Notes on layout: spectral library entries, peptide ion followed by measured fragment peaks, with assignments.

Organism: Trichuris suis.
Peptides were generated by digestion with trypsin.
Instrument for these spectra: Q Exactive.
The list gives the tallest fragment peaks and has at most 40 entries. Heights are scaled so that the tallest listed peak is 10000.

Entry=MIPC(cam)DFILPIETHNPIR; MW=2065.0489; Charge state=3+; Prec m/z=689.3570
M/Z, Abund, assignment
172.115, 2710, 
175.119, 1500, y1+
183.149, 1453, internal IP-CO
211.145, 874, internal IP
217.137, 6108, a2+
230.096, 1222, internal PC(cam)-CO
245.131, 1094, b2+
258.090, 1990, internal PC(cam)
263.102, 897, internal DF
276.065, 967, internal C(cam)D
373.117, 3745, internal PC(cam)D
376.186, 1064, internal DFI
385.254, 1387, y3+
423.133, 1566, internal C(cam)DF
492.189, 1346, 
499.299, 1508, y4+
520.186, 3162, internal PC(cam)DF
538.796, 2496, y9++
573.339, 1061, 
594.371, 1107, 
595.343, 736, y10++
605.274, 1213, 
633.271, 2717, internal PC(cam)DFI
636.358, 1249, y5+
718.360, 789, 
737.406, 2114, y6+
746.351, 2042, internal PC(cam)DFIL
814.412, 1208, 
836.502, 1816, 
866.450, 3154, y7+
901.478, 934, 
907.534, 1240, 
914.499, 883, 
979.536, 1135, y8+
1059.540, 793, 
1076.584, 10000, y9+
1135.565, 991, 
1158.625, 1074, 
1189.662, 2383, y10+
1302.760, 738, y11+
Chance of being right: 0.99

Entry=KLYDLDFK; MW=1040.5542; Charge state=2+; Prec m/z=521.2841
M/Z, Abund, assignment
74.061, 898, 
84.045, 477, 
84.081, 8052, K-NH3 immonium
86.097, 10000, L/I immonium
88.040, 396, D immonium
101.108, 595, a1+
104.017, 388, 
104.054, 434, 
110.072, 2839, 
120.081, 3193, F immonium
129.102, 6904, y1-H2O+
130.087, 1606, y1-NH3+
131.118, 337, 
136.076, 1780, Y immonium
141.102, 368, 
147.113, 2822, y1+
157.134, 336, 
162.055, 398, 
175.119, 1057, 
197.129, 400, 
197.165, 592, 
200.140, 460, 
201.123, 420, 
202.083, 378, 
209.030, 557, 
215.139, 645, 
218.150, 1144, 
237.135, 331, 
279.097, 475, internal YD
294.181, 2849, y2+
317.218, 401, 
344.147, 338, internal DLD
378.129, 493, 
392.182, 496, y3-NH3+
409.213, 632, y3+
464.288, 330, 
507.209, 408, internal YDLD
694.339, 575, 
800.381, 751, y6+
913.467, 415, y7+
Chance of being right: 0.99

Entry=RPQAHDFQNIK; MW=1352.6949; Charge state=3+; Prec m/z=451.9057
M/Z, Abund, assignment
101.071, 789, Q immonium
102.055, 437, 
110.072, 10000, H immonium
120.081, 1447, F immonium
129.102, 5918, y1-H2O+
130.065, 522, 
130.086, 3242, y1-NH3+
133.043, 594, 
136.076, 2281, 
147.113, 2898, y1+
159.092, 1700, 
169.097, 482, 
175.087, 535, 
175.119, 1312, 
193.110, 623, 
209.031, 590, 
221.105, 554, 
235.118, 702, 
253.094, 608, internal HD
254.161, 608, b2+
281.664, 1703, 
295.662, 748, b5++
333.191, 948, 
353.175, 2306, b6++
382.218, 592, b3+
412.715, 575, 
425.263, 1343, 
426.709, 1036, b7++
435.225, 873, 
476.743, 525, 
490.737, 1630, b8++
501.284, 531, 
525.250, 491, 
539.246, 582, b9-NH3++
547.760, 1104, b9++
590.318, 598, b5+
705.348, 926, b6+
764.401, 587, y6+
852.412, 665, b7+
899.379, 501, 
Chance of being right: 0.99